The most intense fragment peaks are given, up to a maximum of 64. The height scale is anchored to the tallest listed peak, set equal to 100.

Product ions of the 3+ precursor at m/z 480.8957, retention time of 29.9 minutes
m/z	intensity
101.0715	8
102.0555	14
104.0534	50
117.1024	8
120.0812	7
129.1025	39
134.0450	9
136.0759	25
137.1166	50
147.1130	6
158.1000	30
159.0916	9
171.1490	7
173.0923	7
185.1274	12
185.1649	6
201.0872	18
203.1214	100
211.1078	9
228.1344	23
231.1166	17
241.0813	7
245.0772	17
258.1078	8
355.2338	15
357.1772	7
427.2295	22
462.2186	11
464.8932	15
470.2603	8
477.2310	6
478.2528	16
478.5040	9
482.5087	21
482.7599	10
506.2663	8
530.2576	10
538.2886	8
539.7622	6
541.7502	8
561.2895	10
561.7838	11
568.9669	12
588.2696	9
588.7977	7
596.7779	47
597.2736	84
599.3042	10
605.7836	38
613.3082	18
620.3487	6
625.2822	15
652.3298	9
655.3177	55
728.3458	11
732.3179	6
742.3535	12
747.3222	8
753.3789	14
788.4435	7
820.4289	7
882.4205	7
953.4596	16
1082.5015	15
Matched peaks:
134.0450 y1
462.2186 y4
625.2822 y5
753.3789 y6
882.4205 y7
953.4596 y8
477.2310 y8++
1082.5015 y9
541.7502 y9++
605.7836 y10++
655.3177 y11++
231.1166 b2
245.0772 y2-H2O
596.7779 y10-H2O++
597.2736 y10-NH3++
203.1214 a2
173.0923 int EA-CO
201.0872 int EA
228.1344 int VQ
258.1078 int QE
357.1772 int VQE
101.0715 Q immonium
102.0555 E immonium
104.0534 M immonium
136.0759 Y immonium
Possible sequences:
- MVQEAEKYKAED, 0.99
Share of listed intensity explained: 56% | Cleavages seen: 9 of 11 | Residues the ladder does not order: K9-E11

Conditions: Organism of origin: Homo sapiens. Sample details: material: prostate tissue, FFPE radical prostatectomy; extract: whole cell protein extract, FASP digest; method: super-SILAC spike-in, SAX fractionation, Q Exactive. The method of fragmentation was HCD.